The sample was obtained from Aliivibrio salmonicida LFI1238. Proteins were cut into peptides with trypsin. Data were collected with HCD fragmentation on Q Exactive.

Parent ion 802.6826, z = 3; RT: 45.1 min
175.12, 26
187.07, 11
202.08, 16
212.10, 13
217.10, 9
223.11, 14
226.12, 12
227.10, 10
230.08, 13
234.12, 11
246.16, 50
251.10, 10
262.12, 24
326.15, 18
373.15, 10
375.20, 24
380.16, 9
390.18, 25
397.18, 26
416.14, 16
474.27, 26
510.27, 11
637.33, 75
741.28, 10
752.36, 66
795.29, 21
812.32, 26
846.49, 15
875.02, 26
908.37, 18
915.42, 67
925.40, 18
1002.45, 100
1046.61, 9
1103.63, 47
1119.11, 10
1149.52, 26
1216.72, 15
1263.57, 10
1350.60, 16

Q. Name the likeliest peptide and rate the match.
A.
1. ADNDPNNAIMSNFSYDYVEAR	confident

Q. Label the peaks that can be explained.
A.
y1	175.12
b2	187.07
internal SN	202.08
internal PN	212.10
internal SY-CO	223.11
internal DN	230.08
internal NF-CO	234.12
y2	246.16
internal SY	251.10
internal NF	262.12
internal PNN	326.15
y3	375.20
internal PNNA	397.18
b4	416.14
y4	474.27
internal PNNAI	510.27
y5	637.33
b7	741.28
y6	752.36
b8-NH3	795.29
b8	812.32
b9-NH3	908.37
y7	915.42
b9	925.40
y8	1002.45
y9	1149.52
y10	1263.57
y11	1350.60

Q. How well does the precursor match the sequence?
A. Calculated m/z 802.6816 implies an error of +1.2 ppm.

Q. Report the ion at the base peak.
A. m/z 1002.45 represents y8, namely the last 8 residues (SYDYVEAR), charge 1+.

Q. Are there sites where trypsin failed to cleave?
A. Missed sites: 0.